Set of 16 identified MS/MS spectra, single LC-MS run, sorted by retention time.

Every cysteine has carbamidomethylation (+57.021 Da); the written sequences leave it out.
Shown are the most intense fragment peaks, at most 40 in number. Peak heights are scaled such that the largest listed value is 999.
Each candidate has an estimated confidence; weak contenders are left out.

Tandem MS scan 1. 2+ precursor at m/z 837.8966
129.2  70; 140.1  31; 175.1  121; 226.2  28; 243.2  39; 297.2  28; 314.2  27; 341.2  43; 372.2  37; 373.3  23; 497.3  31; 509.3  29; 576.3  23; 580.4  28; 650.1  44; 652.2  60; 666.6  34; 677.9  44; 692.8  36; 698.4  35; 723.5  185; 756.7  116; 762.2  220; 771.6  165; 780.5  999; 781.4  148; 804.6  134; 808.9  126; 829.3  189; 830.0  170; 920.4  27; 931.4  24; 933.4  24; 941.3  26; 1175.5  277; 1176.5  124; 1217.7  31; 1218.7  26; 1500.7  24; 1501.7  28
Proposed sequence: GEANKPSAADNKAMDR (90%)
Species: Mus musculus | Observed mass: 1673.779 Da | Stretches of unproven order: G1-N4, P6-A8, A9-D10, N11-D15
What each peak is: y(11)+ 1175.5; y(11)+ iso1 1176.5; y(1)+ 175.1; y(12)++ 652.2; b(4)+ 372.2; b(6)-NH3+ 580.4; y(8)+ 920.4; b(10)+ 941.3; b(15)+ 1500.7

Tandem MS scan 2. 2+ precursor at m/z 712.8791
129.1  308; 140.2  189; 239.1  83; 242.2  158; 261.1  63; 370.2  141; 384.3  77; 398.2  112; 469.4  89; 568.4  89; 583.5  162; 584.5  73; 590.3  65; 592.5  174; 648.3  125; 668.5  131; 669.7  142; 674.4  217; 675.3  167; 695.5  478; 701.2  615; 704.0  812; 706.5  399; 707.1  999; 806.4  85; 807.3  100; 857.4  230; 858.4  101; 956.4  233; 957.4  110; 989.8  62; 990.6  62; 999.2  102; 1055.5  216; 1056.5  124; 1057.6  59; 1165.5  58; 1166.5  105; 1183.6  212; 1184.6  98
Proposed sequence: LKQVVSEQDHNK (99%)
Species: Mus musculus | Observed mass: 1423.744 Da | Stretches of unproven order: L1-K2, S6-D9, N11-K12
What each peak is: p-H2O++ 704.0; y(1)-H2O+ 129.1; y(8)+ 956.4; y(7)+ 857.4; y(9)+ 1055.5; y(10)+ 1183.6; y(10)++ 592.5; b(2)+ 242.2; b(3)+ 370.2; y(9)+ iso1 1056.5; y(3)+ 398.2; y(8)+ iso1 957.4; y(10)-NH3+ 1166.5; y(7)+ iso1 858.4; y(10)+ iso1 1184.6; b(4)+ 469.4; b(5)+ 568.4; y(2)+ 261.1; y(10)-H2O+ 1165.5

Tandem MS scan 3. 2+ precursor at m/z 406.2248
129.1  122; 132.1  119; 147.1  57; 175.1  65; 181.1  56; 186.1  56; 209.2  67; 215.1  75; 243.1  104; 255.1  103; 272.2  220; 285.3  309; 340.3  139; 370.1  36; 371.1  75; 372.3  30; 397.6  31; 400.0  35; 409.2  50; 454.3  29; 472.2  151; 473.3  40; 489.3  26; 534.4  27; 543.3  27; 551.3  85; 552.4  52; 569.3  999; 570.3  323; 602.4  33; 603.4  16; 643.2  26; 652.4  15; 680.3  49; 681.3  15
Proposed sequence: GGQPTVPR (99%)
Species: Mus musculus | Observed mass: 810.435 Da | Stretches of unproven order: G1-Q3
What each peak is: y(5)+ 569.3; y(5)+ iso1 570.3; y(5)++ 285.3; y(2)+ 272.2; y(4)+ 472.2; y(6)-H2O++ or b(4)+ 340.3; b(3)+ 243.1; y(2)-NH3+ 255.1; y(5)-H2O+ 551.3; a(3)+ 215.1; y(3)+ 371.1; y(1)+ 175.1; y(6)-NH3+ 680.3; y(4)+ iso1 473.3; y(4)-H2O+ 454.3; y(6)-NH3+ iso1 681.3

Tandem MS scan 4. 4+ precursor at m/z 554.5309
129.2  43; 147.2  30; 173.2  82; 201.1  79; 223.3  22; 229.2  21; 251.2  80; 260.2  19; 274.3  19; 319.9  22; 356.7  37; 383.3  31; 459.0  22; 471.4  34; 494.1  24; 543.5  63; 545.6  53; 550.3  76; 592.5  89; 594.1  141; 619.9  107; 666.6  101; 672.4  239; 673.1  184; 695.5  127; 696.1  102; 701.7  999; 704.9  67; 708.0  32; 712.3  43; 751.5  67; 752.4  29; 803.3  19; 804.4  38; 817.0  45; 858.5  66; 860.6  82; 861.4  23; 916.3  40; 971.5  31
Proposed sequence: LSSAHSMSDLTGSHLSSEKLK (99%)
Species: Mus musculus | Observed mass: 2214.094 Da | Stretches of unproven order: S3-A4, L10-T11, G12-H14, L15-L20
What each peak is: y(20)+++ 701.7; y(19)+++ 672.4; y(11)++ or b(12)++ 594.1; y(20)-H2O+++ 695.5; y(17)+++ 619.9; b(7)-H2O+ 696.1; y(19)-H2O+++ or y(19)-NH3+++ 666.6; y(16)++ 860.6; a(2)+ 173.2; b(2)+ 201.1; y(14)++ 751.5; y(10)++ 543.5; y(15)++ 817.0; b(9)+ 916.3; y(7)+ 804.4; y(13)++ 708.0; y(1)+ 147.2

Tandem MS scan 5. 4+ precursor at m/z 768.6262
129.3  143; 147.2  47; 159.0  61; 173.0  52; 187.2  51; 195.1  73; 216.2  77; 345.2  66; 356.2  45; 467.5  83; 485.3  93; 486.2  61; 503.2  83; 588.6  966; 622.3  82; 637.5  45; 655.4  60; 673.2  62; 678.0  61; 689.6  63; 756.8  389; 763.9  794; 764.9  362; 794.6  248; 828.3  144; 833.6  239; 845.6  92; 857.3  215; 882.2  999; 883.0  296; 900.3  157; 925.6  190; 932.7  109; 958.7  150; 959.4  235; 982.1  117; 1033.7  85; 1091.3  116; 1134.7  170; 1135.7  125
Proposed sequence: SASQESTLSDDSTPPSSSPKIPGGPRQETK (90%)
Species: Mus musculus | Observed mass: 3070.476 Da | Stretches of unproven order: S1-A2, S3-Q4, D11-S12, P15-T29
What each peak is: y(17)++ 882.2; y(17)+++ 588.6; p-H2O++++ 763.9; y(22)+++ 756.8; y(23)+++ 794.6; y(16)++ 833.6; y(25)+++ 857.3; y(22)++ 1134.7; y(26)+++ 900.3; y(24)+++ 828.3; y(1)-H2O+ 129.3; y(21)++ 1091.3; y(18)++ 932.7; b(5)-H2O+ or y(9)++ 485.3; y(20)++ 1033.7; b(5)+ 503.2; y(18)+++ 622.3; y(20)+++ 689.6; b(7)-H2O+ 673.2; b(2)+ 159.0; b(13)++ 655.4; y(1)+ 147.2; b(4)-H2O+ 356.2

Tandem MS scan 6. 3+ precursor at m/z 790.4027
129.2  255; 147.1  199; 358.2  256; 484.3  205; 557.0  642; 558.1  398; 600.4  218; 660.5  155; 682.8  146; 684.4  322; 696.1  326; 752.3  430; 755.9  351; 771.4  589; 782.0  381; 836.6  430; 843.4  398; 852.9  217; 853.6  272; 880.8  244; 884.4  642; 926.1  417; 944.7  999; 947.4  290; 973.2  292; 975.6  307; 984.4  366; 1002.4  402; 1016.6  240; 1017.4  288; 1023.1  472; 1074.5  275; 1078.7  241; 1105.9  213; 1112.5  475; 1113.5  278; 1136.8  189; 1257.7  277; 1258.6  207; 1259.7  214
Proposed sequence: SSSSAVGGKGIAPASPMLGNAGNPNK (90%)
Species: Mus musculus | Observed mass: 2368.186 Da | Stretches of unproven order: S1-A5, G7-A12, P13-S15, P16-M17, G19-N23, P24-N25
What each peak is: y(9)+ 884.4; y(11)++ 557.0; y(8)+ 771.4; y(11)+ 1112.5; y(20)++ 926.1; b(12)+ 1002.4; y(14)++ 684.4; y(21)++ 975.6; y(11)+ iso1 1113.5; b(15)+ 1257.7; y(3)+ 358.2; y(1)-H2O+ 129.2; y(6)+ or y(12)++ 600.4; b(15)+ iso1 1258.6; y(1)+ 147.1

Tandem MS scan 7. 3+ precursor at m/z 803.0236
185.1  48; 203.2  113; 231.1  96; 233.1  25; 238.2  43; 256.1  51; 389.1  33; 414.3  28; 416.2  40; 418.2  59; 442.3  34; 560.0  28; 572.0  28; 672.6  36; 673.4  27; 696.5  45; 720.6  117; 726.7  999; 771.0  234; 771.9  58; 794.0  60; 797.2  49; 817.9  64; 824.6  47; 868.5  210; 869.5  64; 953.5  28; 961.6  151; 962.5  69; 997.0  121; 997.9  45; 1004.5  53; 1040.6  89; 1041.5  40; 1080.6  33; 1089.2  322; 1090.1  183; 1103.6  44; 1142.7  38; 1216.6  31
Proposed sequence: TEPSAWTQDTGDTNANGKDWGR (90%)
Species: Mus musculus | Observed mass: 2406.049 Da | Stretches of unproven order: T1-E2, Q8-D12, T13-D19, W20-R22
What each peak is: y(20)+++ 726.7; y(20)++ 1089.2; y(16)++ 868.5; y(17)++ 961.6; y(18)++ 997.0; a(2)+ 203.2; b(2)+ 231.1; y(19)++ 1040.6; y(15)++ 817.9; y(3)+ 418.2; p-H2O+++ 797.2; y(11)-NH3+ 1216.6; y(10)++ 560.0

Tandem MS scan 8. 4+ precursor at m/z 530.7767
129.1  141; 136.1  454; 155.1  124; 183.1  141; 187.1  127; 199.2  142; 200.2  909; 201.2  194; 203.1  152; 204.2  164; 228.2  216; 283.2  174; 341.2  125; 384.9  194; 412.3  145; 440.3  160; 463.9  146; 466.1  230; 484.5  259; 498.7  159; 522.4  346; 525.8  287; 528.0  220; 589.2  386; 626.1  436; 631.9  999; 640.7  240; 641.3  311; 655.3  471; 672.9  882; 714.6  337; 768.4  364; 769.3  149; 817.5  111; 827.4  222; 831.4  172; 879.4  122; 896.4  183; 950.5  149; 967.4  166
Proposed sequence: NLQNRLEGEVAQLNEAHGK (99%)
Species: Mus musculus | Observed mass: 2119.078 Da | Stretches of unproven order: N1-L2, Q3-E9, N14-E15, G18-K19
What each peak is: y(17)+++ 631.9; a(2)+ 200.2; y(6)+ 655.3; y(16)+++ or y(11)-H2O++ 589.2; y(7)+ 768.4; y(9)++ 484.5; b(9)++ 528.0; b(2)+ 228.2; y(7)++ 384.9; y(8)+ 896.4; y(9)+ 967.4; y(2)+ 204.2; y(7)+ iso1 769.3; y(4)+ 412.3; y(1)-H2O+ 129.1; y(2)-NH3+ 187.1; y(3)+ 341.2; y(8)-NH3+ 879.4

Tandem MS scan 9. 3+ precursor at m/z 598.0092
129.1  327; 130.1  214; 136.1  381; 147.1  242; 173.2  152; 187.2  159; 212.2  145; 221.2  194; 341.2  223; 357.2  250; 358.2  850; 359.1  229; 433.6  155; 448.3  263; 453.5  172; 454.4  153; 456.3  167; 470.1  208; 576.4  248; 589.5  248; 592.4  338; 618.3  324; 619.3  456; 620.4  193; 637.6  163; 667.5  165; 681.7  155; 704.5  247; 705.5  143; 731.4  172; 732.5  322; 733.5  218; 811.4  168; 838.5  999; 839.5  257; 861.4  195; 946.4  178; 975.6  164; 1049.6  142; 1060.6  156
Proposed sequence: RLSVYLENLQKPGFK (99%)
Species: Mus musculus | Observed mass: 1791.006 Da | Stretches of unproven order: R1-S3, P12-F14
What each peak is: b(5)+ 619.3; immonium Y 136.1; p-H2O+++ 592.4; a(1)+ or y(1)-H2O+ 129.1; b(6)+ 732.5; y(4)+ 448.3; b(3)+ 357.2; y(5)+ 576.4; y(6)+ 704.5; y(1)+ 147.1; b(7)+ 861.4; b(5)+ iso1 620.4; b(4)+ 456.3; b(8)+ 975.6; y(9)+ 1060.6; y(6)+ iso1 705.5

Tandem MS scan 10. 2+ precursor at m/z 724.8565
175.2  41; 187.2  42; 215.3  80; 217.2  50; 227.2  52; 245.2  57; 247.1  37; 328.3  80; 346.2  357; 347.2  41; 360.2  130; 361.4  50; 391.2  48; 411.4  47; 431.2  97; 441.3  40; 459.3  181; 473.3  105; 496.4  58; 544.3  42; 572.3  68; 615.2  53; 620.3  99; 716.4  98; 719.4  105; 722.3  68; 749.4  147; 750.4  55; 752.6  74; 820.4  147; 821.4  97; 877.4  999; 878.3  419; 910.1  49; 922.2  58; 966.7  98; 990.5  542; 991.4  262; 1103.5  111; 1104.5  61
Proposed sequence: VDMLLGAETQSER (99%)
Species: Mus musculus | Observed mass: 1447.698 Da | Stretches of unproven order: V1-D2, T9-Q10, S11-E12
What each peak is: y(8)+ 877.4; y(9)+ 990.5; y(8)+ iso1 878.3; b(3)+ 346.2; y(9)+ iso1 991.4; b(4)+ 459.3; y(7)+ 820.4; y(6)+ 749.4; y(10)+ 1103.5; y(5)+ 620.3; a(4)+ 431.2; y(7)+ iso1 821.4; b(2)+ 215.3; b(3)-H2O+ 328.3; b(5)+ 572.3; y(10)+ iso1 1104.5; y(6)+ iso1 750.4; y(3)+ 391.2; a(2)+ 187.2; a(5)+ 544.3; y(1)+ 175.2; b(4)-H2O+ 441.3

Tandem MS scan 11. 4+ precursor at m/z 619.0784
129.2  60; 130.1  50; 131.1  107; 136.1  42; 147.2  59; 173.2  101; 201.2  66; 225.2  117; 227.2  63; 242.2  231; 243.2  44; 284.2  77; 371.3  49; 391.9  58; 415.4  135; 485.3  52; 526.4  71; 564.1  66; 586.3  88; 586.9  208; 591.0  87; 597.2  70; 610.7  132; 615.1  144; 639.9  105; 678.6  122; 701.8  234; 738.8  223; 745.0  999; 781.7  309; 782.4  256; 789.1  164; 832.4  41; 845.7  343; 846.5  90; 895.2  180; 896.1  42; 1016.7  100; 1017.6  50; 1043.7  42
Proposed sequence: LQEADQVLSSRTEALEALRSEK (99%)
Species: Mus musculus | Observed mass: 2472.284 Da | Stretches of unproven order: L1-Q2, A4-D5, S9-L15, E16-E21
What each peak is: y(20)+++ 745.0; y(15)++ 845.7; y(12)++ or y(19)+++ 701.8; b(2)+ 242.2; y(16)++ 895.2; y(14)++ 789.1; b(2)-NH3+ 225.2; y(17)+++ 639.9; y(9)+ or y(18)++ 1016.7; y(14)+++ 526.4; y(16)+++ 597.2; y(15)+++ 564.1; y(1)-H2O+ 129.2; y(1)+ 147.2; b(3)+ 371.3; y(7)+ 832.4

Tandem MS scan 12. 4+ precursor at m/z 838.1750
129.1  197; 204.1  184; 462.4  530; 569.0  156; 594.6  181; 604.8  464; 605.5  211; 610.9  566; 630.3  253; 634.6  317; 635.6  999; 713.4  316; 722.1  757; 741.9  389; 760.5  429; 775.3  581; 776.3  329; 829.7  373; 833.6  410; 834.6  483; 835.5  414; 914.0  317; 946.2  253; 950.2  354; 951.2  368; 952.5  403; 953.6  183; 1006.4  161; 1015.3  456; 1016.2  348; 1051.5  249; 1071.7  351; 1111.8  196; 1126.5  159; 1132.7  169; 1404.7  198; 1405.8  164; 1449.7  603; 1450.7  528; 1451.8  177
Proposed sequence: TVQHQDSQVNALEITPDRSMIAAAGYQHIR (90%)
Species: Mus musculus | Observed mass: 3348.671 Da | Stretches of unproven order: T1-Q5, D6-A11, I14-M20, I21-R30
What each peak is: b(11)++ 604.8; y(18)++ 1015.3; y(17)++ 950.2; y(19)++ 1071.7; b(19)-H2O++ 1051.5; b(5)+ 594.6; b(20)++ 1126.5

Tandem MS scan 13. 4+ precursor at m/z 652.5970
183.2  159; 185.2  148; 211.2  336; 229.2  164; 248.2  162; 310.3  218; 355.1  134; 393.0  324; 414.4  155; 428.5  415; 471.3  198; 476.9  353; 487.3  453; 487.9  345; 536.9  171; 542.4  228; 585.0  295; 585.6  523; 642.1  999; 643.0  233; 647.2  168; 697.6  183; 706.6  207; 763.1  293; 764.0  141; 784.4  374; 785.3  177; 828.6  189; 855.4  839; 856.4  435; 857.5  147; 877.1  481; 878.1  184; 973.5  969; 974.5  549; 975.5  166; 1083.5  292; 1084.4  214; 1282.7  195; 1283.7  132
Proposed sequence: LAARQEDAPMIEPLVPEEKLETK (99%)
Species: Mus musculus | Observed mass: 2606.359 Da | Stretches of unproven order: L1-A2, A3-E6, P13-L14, P16-E21, T22-K23
What each peak is: y(11)++ 642.1; y(8)+ 973.5; b(8)+ 855.4; y(8)+ iso1 974.5; y(15)++ 877.1; y(8)++ 487.3; b(8)+ iso1 856.4; y(11)+++ or b(8)++ 428.5; b(7)+ 784.4; b(9)++ 476.9; b(7)++ 393.0; y(13)++ 763.1; b(10)+ 1083.5; b(10)++ 542.4; b(10)+ iso1 1084.4; y(12)++ 706.6; y(12)+++ 471.3; y(11)+ 1282.7; y(14)++ 828.6; y(12)-H2O++ 697.6; b(7)+ iso1 785.3; y(9)++ 536.9; y(17)+++ 647.2; y(2)+ 248.2; b(2)+ 185.2; y(11)+ iso1 1283.7

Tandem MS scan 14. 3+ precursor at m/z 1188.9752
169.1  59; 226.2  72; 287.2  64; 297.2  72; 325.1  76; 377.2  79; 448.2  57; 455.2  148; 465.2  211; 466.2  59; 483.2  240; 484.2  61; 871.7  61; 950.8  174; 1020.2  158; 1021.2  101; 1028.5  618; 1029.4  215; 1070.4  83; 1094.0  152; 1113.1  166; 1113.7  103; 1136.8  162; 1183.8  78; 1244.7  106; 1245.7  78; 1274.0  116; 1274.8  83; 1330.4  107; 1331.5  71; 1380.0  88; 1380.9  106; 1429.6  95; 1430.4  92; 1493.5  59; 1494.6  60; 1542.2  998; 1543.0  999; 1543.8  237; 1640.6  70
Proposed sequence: ASAGPVPGAVVIAEGLHPSLPSPTGNSTPLGTSKEIR (90%)
Species: Mus musculus | Observed mass: 3563.904 Da | Stretches of unproven order: A1-A3, P5-V6, G8-A9, A13-H17, P18-L20, P21-R37
What each peak is: y(31)++ 1542.2; y(31)+++ 1028.5; b(6)+ 483.2; b(6)-H2O+ 465.2; y(34)+++ 1113.1; y(20)++ 1020.2; y(33)+++ 1094.0; a(6)+ 455.2; y(25)++ 1274.0; y(26)++ 1330.4; y(28)++ 1429.6; y(27)++ 1380.0; b(4)+ 287.2; b(6)+ iso1 484.2; y(17)++ 871.7; b(6)-H2O+ iso1 466.2; y(30)++ 1493.5

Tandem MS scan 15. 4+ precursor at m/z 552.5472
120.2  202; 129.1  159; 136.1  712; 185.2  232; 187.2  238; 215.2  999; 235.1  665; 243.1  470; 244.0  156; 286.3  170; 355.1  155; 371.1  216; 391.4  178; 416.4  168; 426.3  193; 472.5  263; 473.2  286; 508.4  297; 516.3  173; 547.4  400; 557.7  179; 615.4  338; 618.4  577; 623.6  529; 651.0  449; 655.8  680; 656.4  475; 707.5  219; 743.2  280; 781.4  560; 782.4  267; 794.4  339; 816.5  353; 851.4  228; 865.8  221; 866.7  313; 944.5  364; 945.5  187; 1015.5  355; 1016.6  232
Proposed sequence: LEPHVFALADVAYYAMLRK (99%)
Species: Mus musculus | Observed mass: 2206.160 Da | Stretches of unproven order: L1-E2, P3-H4, A15-M16, L17-K19
What each peak is: a(2)+ 215.2; immonium Y 136.1; y(17)+++ 655.8; y(5)+ 618.4; y(6)+ 781.4; y(16)+++ or b(12)-H2O++ 623.6; b(2)+ 243.1; y(11)++ 651.0; b(10)++ or y(4)+ 547.4; y(7)+ 944.5; y(8)+ 1015.5; y(14)++ 816.5; b(7)+ 794.4; y(10)++ 615.4; y(8)++ 508.4; y(7)++ 473.2; y(13)++ 743.2; y(6)+ iso1 782.4; y(8)+ iso1 1016.6; y(15)++ 865.8; y(12)++ 707.5; immonium F 120.2; y(7)+ iso1 945.5; y(9)++ 557.7; y(6)++ 391.4; y(2)-NH3+ 286.3; y(3)+ 416.4; y(1)-H2O+ 129.1

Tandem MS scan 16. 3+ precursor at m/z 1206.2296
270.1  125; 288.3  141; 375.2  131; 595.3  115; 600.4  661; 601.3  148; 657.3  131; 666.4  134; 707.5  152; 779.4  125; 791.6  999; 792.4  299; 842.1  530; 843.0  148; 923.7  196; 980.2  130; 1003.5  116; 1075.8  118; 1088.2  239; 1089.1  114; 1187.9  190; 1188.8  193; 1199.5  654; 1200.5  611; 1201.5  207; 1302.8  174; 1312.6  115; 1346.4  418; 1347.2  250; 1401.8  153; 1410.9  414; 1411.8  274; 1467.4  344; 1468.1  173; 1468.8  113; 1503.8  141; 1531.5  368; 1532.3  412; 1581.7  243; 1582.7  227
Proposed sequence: ASFSYGALESNDSISELYTPATLPVMQEEHSSR (90%)
Species: Mus musculus | Observed mass: 3615.667 Da | Stretches of unproven order: A1-S4, G6-A7, N11-D12, S13-I14, S15-E16, P20-A21, P24-V25, M26-R33
What each peak is: y(14)++ 791.6; y(10)++ 600.4; y(10)+ 1199.5; y(15)++ 842.1; y(24)++ 1346.4; y(25)++ 1410.9; y(28)++ 1531.5; y(26)++ 1467.4; y(14)+ 1581.7; y(19)++ 1088.2; y(14)+ iso1 1582.7; y(16)++ 923.7; y(21)++ 1187.9; y(23)++ 1302.8; y(25)-H2O++ 1401.8; y(12)++ 707.5; b(3)-H2O+ 288.3; b(7)-H2O+ 666.4; b(4)-H2O+ 375.2; y(17)++ 980.2; b(8)-H2O+ 779.4; y(29)+++ 1075.8; y(8)+ 1003.5; b(6)-H2O+ 595.3; y(11)+ 1312.6

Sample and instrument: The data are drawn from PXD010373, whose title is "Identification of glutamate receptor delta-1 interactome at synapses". Species: Mus musculus. The study maps proteins that bind the glutamate receptor delta-1 (GluD1) at developing synapses, to explain how it organises inhibitory synapses. GluD1 was immunoprecipitated from synaptic membrane fractions of postnatal day 15 mouse brains in three independent replicates, each compared with a control pull-down using total rabbit IgG. Recorded for this sample: strain: Swiss; material: brain synaptic membrane fraction; time: postnatal day 15; extract: immunoprecipitation, on-bead tryptic digest. Digestion: trypsin. Fragmentation by HCD; spectra measured on Orbitrap Fusion Lumos. MS2 resolution: low (0.5 m/z tolerance).